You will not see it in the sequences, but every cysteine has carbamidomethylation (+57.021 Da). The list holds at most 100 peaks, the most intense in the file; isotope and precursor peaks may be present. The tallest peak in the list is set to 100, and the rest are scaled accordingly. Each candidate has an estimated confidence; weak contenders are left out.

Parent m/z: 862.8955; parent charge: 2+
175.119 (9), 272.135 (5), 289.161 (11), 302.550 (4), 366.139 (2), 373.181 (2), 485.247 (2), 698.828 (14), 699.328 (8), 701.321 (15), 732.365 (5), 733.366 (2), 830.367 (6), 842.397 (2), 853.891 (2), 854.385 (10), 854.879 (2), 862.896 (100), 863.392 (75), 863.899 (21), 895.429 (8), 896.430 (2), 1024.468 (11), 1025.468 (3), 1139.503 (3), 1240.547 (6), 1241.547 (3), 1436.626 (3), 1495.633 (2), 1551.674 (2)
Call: VNDRTDEYGGSLENR - high
Calculated mass: 1723.7762 Da
Error: +0.2 ppm
Backbone bonds with an ion: 8 of 14
From protein: 12-oxophytodienoate reductase 2 (KK1_025475, A0A151SD44)
Residues: 181-195
Species: Cajanus cajan
Measured neutral mass: 1723.776 Da
Order taken from the database: V1-D3, G9-E13
Marked peaks: 175.119 (y1), 272.135 (y2-NH3), 289.161 (y2), 373.181 (int(DRT)), 485.247 (b4), 698.828 (y12++), 699.328 (y12++ isotope), 701.321 (b6), 732.365 (y7), 733.366 (y7 isotope), 830.367 (b7), 853.891 (precursor-H2O++), 854.385 (precursor-NH3++), 862.896 (precursor++), 863.392 (precursor++ isotope), 863.899 (precursor++ 2nd isotope), 895.429 (y8), 896.430 (y8 isotope), 1024.468 (y9), 1025.468 (y9 isotope), 1139.503 (y10), 1240.547 (y11), 1241.547 (y11 isotope), 1436.626 (b13)

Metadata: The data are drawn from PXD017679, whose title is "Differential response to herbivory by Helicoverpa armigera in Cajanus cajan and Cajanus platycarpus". The sample originates from Cajanus cajan. The enzyme used for digestion was trypsin. Measurements were performed with Q Exactive HF as the instrument.